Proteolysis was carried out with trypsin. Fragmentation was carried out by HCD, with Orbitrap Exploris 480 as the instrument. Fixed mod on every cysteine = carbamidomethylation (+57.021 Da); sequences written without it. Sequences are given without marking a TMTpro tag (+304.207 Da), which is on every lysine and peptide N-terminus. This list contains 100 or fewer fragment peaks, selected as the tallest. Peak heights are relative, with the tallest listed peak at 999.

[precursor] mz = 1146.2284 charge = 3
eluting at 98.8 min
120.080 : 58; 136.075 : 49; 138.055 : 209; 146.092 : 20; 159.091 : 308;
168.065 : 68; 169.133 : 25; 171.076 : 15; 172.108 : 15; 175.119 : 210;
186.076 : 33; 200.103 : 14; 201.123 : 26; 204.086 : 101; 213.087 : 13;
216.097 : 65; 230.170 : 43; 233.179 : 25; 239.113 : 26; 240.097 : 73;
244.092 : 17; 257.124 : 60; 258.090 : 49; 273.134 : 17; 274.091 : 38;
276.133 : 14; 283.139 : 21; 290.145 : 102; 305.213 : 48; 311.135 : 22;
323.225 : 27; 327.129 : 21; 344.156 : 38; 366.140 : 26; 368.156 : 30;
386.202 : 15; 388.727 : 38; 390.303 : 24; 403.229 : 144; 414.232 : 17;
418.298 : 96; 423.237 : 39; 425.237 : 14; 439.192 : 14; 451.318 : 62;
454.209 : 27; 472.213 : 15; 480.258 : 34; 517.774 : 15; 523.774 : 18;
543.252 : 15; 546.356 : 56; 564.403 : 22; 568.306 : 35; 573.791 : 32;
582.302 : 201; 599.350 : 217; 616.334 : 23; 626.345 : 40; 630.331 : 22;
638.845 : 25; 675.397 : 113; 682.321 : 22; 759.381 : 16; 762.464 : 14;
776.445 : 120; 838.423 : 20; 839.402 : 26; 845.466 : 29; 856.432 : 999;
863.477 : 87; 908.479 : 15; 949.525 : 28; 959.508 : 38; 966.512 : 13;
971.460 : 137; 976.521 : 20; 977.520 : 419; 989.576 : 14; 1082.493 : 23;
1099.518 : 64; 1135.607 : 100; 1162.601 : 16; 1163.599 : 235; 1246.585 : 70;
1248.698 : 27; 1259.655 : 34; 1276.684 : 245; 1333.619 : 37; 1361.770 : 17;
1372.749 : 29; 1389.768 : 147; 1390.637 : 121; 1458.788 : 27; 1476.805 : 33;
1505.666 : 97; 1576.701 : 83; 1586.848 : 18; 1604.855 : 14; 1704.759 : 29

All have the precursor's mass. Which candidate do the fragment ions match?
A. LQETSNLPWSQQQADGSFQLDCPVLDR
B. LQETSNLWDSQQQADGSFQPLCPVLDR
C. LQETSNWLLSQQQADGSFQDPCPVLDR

Option: C; peptide: LQETSNWLLSQQQADGSFQDPCPVLDR. b and y ion matches: 11 for A, 12 for B and 25 for C.

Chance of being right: 99%
Peak identities: Imm-F = 120.080 | Imm-W = 159.091 | internal QA-CO = 172.108 | y1 = 175.119 | internal QA = 200.103 | internal LS = 201.123 | internal DP = 213.087 | internal SQ = 216.097 | internal QD = 244.092 | internal QQ = 257.124 | internal PC = 258.090 | internal FQ = 276.133 | y2 = 290.145 | cleaved tag = 305.213 | internal SQQ = 344.156 | y3-NH3 = 386.202 | a1 = 390.303 | y3 = 403.229 | b1 = 418.298 | internal PVLD = 425.237 | internal PCPV = 454.209 | internal SQQQ = 472.213 | b2 = 546.356 | y5 = 599.350 | b3 = 675.397 | internal PCPVLD = 682.321 | y6 = 759.381 | b4 = 776.445 | y7-H2O = 838.423 | y7-NH3 = 839.402 | b5-H2O = 845.466 | y7 = 856.432 | b5 = 863.477 | a6 = 949.525 | b6-H2O = 959.508 | y8 = 971.460 | b6 = 977.520 | y9-NH3 = 1082.493 | y9 = 1099.518 | a7 = 1135.607 | b7 = 1163.599 | y10 = 1246.585 | b8-NH3 = 1259.655 | b8 = 1276.684 | y11 = 1333.619 | a9 = 1361.770 | b9-NH3 = 1372.749 | b9 = 1389.768 | y12 = 1390.637 | b10-H2O = 1458.788 | b10 = 1476.805 | y13 = 1505.666 | y14 = 1576.701 | b11-H2O = 1586.848 | b11 = 1604.855 | y15 = 1704.759